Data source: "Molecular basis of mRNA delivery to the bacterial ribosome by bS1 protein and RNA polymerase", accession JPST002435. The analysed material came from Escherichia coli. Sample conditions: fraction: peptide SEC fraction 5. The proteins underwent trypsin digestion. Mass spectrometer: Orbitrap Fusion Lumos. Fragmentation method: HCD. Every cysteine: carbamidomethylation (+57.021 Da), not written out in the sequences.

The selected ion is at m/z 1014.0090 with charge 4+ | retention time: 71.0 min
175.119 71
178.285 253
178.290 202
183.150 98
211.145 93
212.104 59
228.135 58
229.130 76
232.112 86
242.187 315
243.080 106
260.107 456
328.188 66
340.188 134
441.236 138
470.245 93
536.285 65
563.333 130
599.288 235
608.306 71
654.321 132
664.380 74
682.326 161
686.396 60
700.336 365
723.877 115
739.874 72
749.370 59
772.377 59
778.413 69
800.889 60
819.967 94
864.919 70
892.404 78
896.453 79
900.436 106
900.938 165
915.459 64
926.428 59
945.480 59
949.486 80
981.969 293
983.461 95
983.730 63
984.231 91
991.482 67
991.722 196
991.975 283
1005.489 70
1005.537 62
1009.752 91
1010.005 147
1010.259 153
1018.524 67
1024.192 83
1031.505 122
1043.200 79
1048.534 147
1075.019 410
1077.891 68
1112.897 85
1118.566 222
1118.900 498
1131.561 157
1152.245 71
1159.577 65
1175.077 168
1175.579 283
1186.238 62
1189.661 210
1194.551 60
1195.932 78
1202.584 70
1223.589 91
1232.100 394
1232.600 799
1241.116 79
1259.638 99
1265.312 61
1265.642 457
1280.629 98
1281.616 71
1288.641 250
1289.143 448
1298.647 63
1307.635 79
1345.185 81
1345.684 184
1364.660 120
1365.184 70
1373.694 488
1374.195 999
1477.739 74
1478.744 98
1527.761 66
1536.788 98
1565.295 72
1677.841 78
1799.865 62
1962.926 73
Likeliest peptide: VCPIETPEGPNIGLINSLSVYAQTN(-nh3)EYGFLETPYRK
Assignment confidence: 0.65
Next best: none close
Fragment matches:
| m/z | ion |
|---|---|
| 232.112 | a2 |
| 260.107 | b2 |
| 340.188 | PIE internal |
| 441.236 | PIET internal |
| 470.245 | b4 |
| 563.333 | y4 |
| 599.288 | b5 |
| 608.306 | PEGPNI internal |
| 664.380 | y5 |
| 682.326 | b6-H2O |
| 700.336 | b6 |
| 800.889 | y13^2 |
| 864.919 | y14^2 |
| 900.436 | y15^2 |
| 900.938 | y15^2 isotope |
| 926.428 | b8 |
| 981.969 | y16^2 |
| 983.461 | b9 |
| 1009.752 | p-NH3^4 |
| 1010.005 | p-NH3^4 isotope |
| 1010.259 | p-NH3^4 2nd isotope |
| 1024.192 | y27^3 |
| 1031.505 | y17^2 |
| 1043.200 | y28^3 |
| 1075.019 | y18^2 |
| 1118.566 | y30^3 |
| 1118.900 | y30^3 isotope |
| 1131.561 | y19^2 |
| 1152.245 | y31^3 |
| 1175.077 | y20^2 |
| 1175.579 | y20^2 isotope |
| 1194.551 | b11 |
| 1223.589 | y21-NH3^2 |
| 1232.100 | y21^2 |
| 1232.600 | y21^2 isotope |
| 1265.312 | y34^3 |
| 1288.641 | y22^2 |
| 1289.143 | y22^2 isotope |
| 1307.635 | b12 |
| 1345.185 | y23^2 |
| 1345.684 | y23^2 isotope |
| 1364.660 | b13 |
| 1365.184 | y24-NH3^2 |
| 1373.694 | y24^2 |
| 1374.195 | y24^2 isotope |
| 1477.739 | b14 |
| 1478.744 | y26-NH3^2 |
| 1799.865 | y15 |
| 1962.926 | y16 |